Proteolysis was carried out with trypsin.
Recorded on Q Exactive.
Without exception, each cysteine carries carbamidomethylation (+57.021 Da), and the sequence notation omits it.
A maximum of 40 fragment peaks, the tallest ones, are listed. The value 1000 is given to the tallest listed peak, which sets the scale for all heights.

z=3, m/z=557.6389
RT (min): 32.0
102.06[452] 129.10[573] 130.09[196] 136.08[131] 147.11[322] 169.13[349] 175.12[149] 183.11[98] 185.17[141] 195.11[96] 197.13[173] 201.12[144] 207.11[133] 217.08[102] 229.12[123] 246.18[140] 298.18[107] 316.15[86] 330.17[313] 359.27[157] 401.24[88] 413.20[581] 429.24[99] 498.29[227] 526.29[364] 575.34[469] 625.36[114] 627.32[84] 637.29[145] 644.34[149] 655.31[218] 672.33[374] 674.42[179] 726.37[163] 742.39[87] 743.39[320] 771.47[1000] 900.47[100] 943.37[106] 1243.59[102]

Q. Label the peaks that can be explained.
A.
147.11: y1 +K
246.18: y2 +V
359.27: y3 +L
575.34: y5 +TD
674.42: y6 +V
129.10: b2²⁺ +KK
672.33: b6
130.09: y1-NH3
655.31: b6-NH3
644.34: a6
169.13: int. PV-CO
183.11: int. VT-H2O
197.13: int. PV
201.12: int. VT
217.08: int. TD
229.12: int. EV
298.18: int. PVT
316.15: int. VTD
330.17: int. TDL
413.20: int. PVTD
429.24: int. VTDL
526.29: int. PVTDL
625.36: int. PVTDLV
102.06: Imm-E

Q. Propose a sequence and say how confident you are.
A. KKDNGEVEPVTDLVK, probability 99%

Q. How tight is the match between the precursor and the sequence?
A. Compared with the calculated m/z (557.6368), the error amounts to +3.7 ppm.

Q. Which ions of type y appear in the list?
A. y1, y2, y3, y5 and y6.

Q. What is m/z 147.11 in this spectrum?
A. m/z 147.11: y1, the last residue (K), charge 1+.

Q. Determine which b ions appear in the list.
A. b2 and b6.